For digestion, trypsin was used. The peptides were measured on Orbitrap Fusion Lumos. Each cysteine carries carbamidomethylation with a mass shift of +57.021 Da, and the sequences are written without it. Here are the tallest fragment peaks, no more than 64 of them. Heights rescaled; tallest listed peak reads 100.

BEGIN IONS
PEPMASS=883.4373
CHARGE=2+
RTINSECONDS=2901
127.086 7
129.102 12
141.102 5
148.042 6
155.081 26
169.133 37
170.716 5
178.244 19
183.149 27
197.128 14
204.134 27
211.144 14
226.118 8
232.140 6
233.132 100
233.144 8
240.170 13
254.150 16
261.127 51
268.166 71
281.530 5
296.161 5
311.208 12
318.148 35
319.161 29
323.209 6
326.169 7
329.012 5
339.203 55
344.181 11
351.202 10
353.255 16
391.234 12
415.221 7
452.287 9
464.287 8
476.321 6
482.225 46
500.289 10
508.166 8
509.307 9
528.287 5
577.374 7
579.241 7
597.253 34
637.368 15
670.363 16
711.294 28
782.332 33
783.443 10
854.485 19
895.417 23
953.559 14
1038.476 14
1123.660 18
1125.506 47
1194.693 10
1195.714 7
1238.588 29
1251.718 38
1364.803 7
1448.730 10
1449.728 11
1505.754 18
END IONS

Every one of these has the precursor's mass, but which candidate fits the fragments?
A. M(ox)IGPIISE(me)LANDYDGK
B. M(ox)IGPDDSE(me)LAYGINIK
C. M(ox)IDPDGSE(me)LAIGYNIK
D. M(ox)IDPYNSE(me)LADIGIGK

A - M(ox)IGPIISE(me)LANDYDGK.

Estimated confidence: fairly high, 90%
Assigned peaks: 233.132 a2 | 268.166 internal IGP | 261.127 b2 | 1125.506 y10 | 482.225 y4 | 318.148 b3 | 597.253 y5 | 782.332 y7 | 319.161 y3 | 1238.588 y11 | 711.294 y6 | 183.149 internal PI-CO | 204.134 y2 | 155.081 internal GP | 895.417 y8 | 1505.754 y14 | 254.150 b3-CH4SO | 1038.476 y9 | 211.144 internal PI | 197.128 b2-CH4SO | 129.102 y1-H2O | 1449.728 y13 isotope | 344.181 internal ISE(me) | 500.289 a5 | 1448.730 y13 | 351.202 b4-CH4SO | 464.287 b5-CH4SO | 508.166 internal NDYD | 127.086 internal GP-CO | 415.221 internal SE(me)LA | 326.169 internal ISE(me)-H2O | 579.241 y5-H2O | 577.374 b6-CH4SO | 528.287 b5